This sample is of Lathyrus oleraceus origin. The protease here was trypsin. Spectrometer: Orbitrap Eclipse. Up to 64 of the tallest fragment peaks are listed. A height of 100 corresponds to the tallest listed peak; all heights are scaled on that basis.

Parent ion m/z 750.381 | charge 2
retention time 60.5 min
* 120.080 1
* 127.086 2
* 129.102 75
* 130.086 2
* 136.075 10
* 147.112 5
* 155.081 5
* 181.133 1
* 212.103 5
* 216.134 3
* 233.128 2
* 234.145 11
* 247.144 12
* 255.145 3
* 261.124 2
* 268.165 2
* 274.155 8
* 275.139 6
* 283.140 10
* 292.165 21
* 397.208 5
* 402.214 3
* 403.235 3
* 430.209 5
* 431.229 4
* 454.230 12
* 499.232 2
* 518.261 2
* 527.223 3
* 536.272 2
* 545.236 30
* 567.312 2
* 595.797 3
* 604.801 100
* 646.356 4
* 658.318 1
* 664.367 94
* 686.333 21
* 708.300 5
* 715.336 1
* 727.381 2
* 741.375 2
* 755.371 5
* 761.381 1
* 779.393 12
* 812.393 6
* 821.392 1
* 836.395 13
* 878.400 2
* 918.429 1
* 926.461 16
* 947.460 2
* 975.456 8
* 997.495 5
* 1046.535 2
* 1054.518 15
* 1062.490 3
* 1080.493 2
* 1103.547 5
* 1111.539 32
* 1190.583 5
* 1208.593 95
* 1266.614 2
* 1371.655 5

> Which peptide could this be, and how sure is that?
{"KYPGGAFDPLGYSK": "near certain"}

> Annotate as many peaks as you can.
y1 at 147.112, y2 at 234.145, y3 at 397.208, y4 at 454.230, y5 at 567.312, y6 at 664.367, y7 at 779.393, y8 at 926.461, y9 at 997.495, y10 at 1054.518, y11 at 1111.539, y12 at 1208.593, y12++ at 604.801, y13 at 1371.655, y13++ at 686.333, b2 at 292.165, b8 at 836.395, b10 at 1046.535, b11 at 1103.547, b12 at 1266.614, y1-H2O at 129.102, y1-NH3 at 130.086, y2-H2O at 216.134, y6-H2O at 646.356, y7-H2O at 761.381, y12-H2O at 1190.583, y12-H2O++ at 595.797, b2-H2O at 274.155, b2-NH3 at 275.139, prec-H2O++ at 741.375, int. PG-CO at 127.086, int. PG at 155.081, int. PGG at 212.103, int. YP-CO at 233.128, int. YP at 261.124, int. PLG at 268.165, int. PGGA at 283.140, int. PGGAF at 430.209, int. PLGY at 431.229, int. PLGYS at 518.261, int. PGGAFD at 545.236, imm F at 120.080, imm Y at 136.075